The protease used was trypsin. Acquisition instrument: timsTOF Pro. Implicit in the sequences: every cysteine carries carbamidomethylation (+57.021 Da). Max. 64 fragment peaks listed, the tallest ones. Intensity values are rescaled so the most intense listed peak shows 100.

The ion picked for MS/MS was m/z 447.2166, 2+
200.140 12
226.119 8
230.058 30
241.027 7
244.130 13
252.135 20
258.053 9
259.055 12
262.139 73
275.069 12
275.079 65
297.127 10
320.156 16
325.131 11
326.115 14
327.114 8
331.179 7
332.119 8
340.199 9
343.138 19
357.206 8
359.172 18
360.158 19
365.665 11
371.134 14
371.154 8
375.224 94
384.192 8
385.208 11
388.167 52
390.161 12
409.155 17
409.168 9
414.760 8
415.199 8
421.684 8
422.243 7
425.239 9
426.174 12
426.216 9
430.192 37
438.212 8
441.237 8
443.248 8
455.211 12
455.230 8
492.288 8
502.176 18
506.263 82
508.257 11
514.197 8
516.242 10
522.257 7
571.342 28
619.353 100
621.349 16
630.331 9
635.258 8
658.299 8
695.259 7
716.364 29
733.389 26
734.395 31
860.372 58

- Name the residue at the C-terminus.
  Lysine, symbol K.

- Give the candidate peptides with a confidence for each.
  1) CNLMLDK (prob. 99%)

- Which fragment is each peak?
  * 244.130 = y2-18
* 258.053 = b2-17
* 262.139 = y2
* 275.079 = b2
* 359.172 = internal NLM
* 360.158 = internal MLD
* 371.134 = b3-17
* 375.224 = y3
* 388.167 = b3
* 438.212 = p-18(2+)
* 502.176 = b4-17
* 506.263 = y4
* 619.353 = y5
* 716.364 = y6-17
* 733.389 = y6

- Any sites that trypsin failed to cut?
  It has none.